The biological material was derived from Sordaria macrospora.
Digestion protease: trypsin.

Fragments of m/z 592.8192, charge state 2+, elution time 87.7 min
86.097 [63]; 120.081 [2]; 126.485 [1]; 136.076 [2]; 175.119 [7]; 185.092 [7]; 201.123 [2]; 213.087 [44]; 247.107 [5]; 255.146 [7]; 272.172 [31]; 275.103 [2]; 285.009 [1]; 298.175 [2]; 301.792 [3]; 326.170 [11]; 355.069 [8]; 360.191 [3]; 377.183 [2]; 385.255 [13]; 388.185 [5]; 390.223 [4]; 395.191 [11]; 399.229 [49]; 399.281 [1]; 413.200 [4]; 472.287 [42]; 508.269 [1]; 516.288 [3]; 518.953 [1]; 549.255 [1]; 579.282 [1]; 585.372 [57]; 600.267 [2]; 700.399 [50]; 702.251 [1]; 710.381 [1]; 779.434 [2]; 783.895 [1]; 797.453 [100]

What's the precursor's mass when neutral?
Neutral mass = 2 × (m/z − 1.00728) = 1183.624 Da.

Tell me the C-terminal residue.
R, arginine.

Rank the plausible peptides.
(pyro)-QYLPDLSIPR (99%)

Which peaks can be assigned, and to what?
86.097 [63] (imm. L/I); 120.081 [2] (unknown); 126.485 [1] (unknown); 136.076 [2] (imm. Y); 175.119 [7] (y1); 185.092 [7] (internal-PD-CO); 201.123 [2] (internal-LS); 213.087 [44] (internal-PD); 247.107 [5] (a2); 255.146 [7] (y2-NH3); 272.172 [31] (y2); 275.103 [2] (b2); 285.009 [1] (unknown); 298.175 [2] (internal-SIP); 301.792 [3] (unknown); 326.170 [11] (internal-LPD); 355.069 [8] (unknown); 360.191 [3] (a3); 377.183 [2] (unknown); 385.255 [13] (y3); 388.185 [5] (b3); 390.223 [4] (y7-H2O++); 395.191 [11] (unknown); 399.229 [49] (y7++); 399.281 [1] (unknown); 413.200 [4] (internal-PDLS); 472.287 [42] (y4); 508.269 [1] (unknown); 516.288 [3] (unknown); 518.953 [1] (unknown); 549.255 [1] (unknown); 579.282 [1] (unknown); 585.372 [57] (y5); 600.267 [2] (b5); 700.399 [50] (y6); 702.251 [1] (unknown); 710.381 [1] (unknown); 779.434 [2] (y7-H2O); 783.895 [1] (unknown); 797.453 [100] (y7)

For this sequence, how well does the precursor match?
The m/z calculates to 592.8191, so the error is +0.1 ppm.

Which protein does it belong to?
Uncharacterized protein (SMACR_02786, A0A8S9A0Z6), residues 13 to 22.

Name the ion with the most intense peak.
The annotation at m/z 797.453 is y7, which stands for the last 7 residues (PDLSIPR), charge 1+.

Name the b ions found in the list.
b2, b3 and b5.